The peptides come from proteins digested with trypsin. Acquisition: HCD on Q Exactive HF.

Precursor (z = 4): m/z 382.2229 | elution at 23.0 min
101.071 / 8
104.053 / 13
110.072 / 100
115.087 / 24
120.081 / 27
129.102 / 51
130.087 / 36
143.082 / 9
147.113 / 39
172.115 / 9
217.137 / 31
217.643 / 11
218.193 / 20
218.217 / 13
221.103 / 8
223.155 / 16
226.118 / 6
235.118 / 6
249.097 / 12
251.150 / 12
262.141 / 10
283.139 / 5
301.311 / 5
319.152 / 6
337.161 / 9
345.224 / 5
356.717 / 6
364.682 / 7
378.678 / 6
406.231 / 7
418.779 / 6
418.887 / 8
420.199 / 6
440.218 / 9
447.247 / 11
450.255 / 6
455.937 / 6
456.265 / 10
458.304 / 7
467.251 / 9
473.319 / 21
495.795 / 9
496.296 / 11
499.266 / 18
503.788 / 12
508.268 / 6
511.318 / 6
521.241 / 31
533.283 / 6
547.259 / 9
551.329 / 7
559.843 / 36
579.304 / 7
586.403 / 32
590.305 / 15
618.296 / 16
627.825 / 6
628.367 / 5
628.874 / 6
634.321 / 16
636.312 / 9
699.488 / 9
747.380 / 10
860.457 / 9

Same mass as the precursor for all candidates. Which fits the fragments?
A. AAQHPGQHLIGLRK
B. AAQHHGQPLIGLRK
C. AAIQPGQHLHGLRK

AAQHPGQHLIGLRK, candidate A. Matched b and y ions per candidate: 9 for A, 7 for B and 3 for C.

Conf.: 99%
Fragment ions:
- H immonium, 110.072
- y1-H2O, 129.102
- y1, 147.113
- y10++, 559.843
- y1-NH3, 130.087
- y5, 586.403
- a2, 115.087
- y4, 473.319
- int. AQH, 337.161
- y6, 699.488
- b2, 143.082
- Q immonium, 101.071
- y10-NH3++, 551.329
- int. PGQHL, 533.283
- y11++ isotope, 628.874
- y7++, 418.779
- int. QHPG, 420.199
- y9++, 511.318
- int. PGQ, 283.139
- y11++, 628.367